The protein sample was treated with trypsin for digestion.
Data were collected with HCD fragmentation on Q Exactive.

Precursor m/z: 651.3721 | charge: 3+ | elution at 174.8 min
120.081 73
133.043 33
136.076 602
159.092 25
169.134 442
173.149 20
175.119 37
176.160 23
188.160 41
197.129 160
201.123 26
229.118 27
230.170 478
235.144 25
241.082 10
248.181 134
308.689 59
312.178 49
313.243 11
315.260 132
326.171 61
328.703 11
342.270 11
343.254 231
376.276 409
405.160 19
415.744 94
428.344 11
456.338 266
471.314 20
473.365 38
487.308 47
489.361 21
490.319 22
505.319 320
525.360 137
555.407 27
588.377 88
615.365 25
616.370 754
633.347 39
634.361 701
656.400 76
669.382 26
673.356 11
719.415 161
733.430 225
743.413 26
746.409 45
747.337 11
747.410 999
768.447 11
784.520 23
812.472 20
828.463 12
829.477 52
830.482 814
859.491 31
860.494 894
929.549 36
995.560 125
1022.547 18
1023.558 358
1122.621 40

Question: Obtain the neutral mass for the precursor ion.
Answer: It comes to 1951.094 Da, via (m/z − 1.00728) × 3.

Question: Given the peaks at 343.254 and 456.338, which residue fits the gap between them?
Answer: Gap 113.084: leucine or isoleucine (L/I), residue mass 113.084.

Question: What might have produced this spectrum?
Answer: (+229.16)-ILC(+57.02)MLYVPVEEK(+229.16) (0.99)

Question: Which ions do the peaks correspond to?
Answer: 747.410: b4; 860.494: b5; 830.482: y5; 616.370: b3; 634.361: y3; 136.076: Imm-Y; 230.170: intact tag; 169.134: int(VP-CO); 376.276: y1; 1023.558: b6; 505.319: y2; 456.338: b2; 343.254: b1; 733.430: y4; 719.415: a4; 197.129: int(VP); 315.260: a1; 995.560: a6; 415.744: y5++; 588.377: a3; 326.171: int(PVE); 487.308: y2-H2O; 1122.621: b7; 929.549: y6; 133.043: Imm-C(cam); 229.118: int(VE); 201.123: int(VE-CO); 812.472: y5-H2O; 405.160: int(LC(+57.02)M); 428.344: a2

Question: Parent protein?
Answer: Rho guanine nucleotide exchange factor 10 (ARHGEF10, O15013), residues 957 to 968.

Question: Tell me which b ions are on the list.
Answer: b1, b2, b3, b4, b5, b6 and b7.